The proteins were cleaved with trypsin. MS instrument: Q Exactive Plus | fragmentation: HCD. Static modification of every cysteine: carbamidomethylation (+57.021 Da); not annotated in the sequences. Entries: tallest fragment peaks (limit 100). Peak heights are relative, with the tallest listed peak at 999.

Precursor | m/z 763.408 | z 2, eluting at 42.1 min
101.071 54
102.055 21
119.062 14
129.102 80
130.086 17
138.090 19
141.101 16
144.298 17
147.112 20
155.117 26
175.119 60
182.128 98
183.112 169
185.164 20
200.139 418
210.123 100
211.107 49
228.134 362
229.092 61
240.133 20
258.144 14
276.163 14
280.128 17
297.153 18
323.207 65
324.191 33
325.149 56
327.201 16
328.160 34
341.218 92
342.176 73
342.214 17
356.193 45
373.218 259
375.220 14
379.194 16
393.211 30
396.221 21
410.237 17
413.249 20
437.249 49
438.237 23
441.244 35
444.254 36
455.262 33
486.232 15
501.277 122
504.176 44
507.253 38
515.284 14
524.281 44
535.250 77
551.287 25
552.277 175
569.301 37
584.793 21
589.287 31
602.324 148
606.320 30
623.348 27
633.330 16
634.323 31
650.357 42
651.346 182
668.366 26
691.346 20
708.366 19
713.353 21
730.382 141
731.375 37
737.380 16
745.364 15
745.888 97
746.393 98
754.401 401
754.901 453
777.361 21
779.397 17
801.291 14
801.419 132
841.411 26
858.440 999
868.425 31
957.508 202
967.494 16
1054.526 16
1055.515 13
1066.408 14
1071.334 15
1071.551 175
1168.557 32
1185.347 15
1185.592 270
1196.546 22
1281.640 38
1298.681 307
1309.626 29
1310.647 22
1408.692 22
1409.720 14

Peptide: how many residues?
Length: 15 residues.

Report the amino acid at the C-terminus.
R, that is, arginine.

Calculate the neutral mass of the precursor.
The expression (m/z − 1.00728) × 2 evaluates to 1524.801 Da.

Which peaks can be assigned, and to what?
y1 +R 175.119 | y2 +T 276.163 | y3 +P 373.218 | y4 +A 444.254 | y5 +G 501.277 | y6 +T 602.324 | y7 +Q 730.382 | y8 +A 801.419 | y9 +G 858.440 | y10 +V 957.508 | y11 +N 1071.551 | y12 +N 1185.592 | y13 +L 1298.681 | b2 +QV 228.134 | b3 +L 341.218 | b4 +N 455.262 | b5 +N 569.301 | b6 +V 668.366 | y3-NH3 356.193 | y7-NH3 713.353 | y9-NH3 841.411 | y11-NH3 1054.526 | y12-NH3 1168.557 | y12-NH3^2 584.793 | y13-NH3 1281.640 | b2-H2O 210.123 | b2-NH3 211.107 | b3-H2O 323.207 | b3-NH3 324.191 | b4-H2O 437.249 | b4-NH3 438.237 | b5-H2O 551.287 | b5-NH3 552.277 | b6-H2O 650.357 | b6-NH3 651.346 | b7-NH3 708.366 | b8-NH3 779.397 | a1 101.071 | a2 200.139 | precursor-H2O^2 754.401 | precursor-NH3^2 754.901 | internal NN 229.092 | internal VLN 327.201 | internal NNV 328.160 | internal LNN 342.176 | internal VLNN 441.244

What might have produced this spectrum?
QVLNNVGAQTGAPTR [0.99]

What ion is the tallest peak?
The signal at m/z 858.440 is annotated y9: the last 9 residues (GAQTGAPTR), charge 1+.

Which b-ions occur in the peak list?
b2, b3, b4, b5 and b6.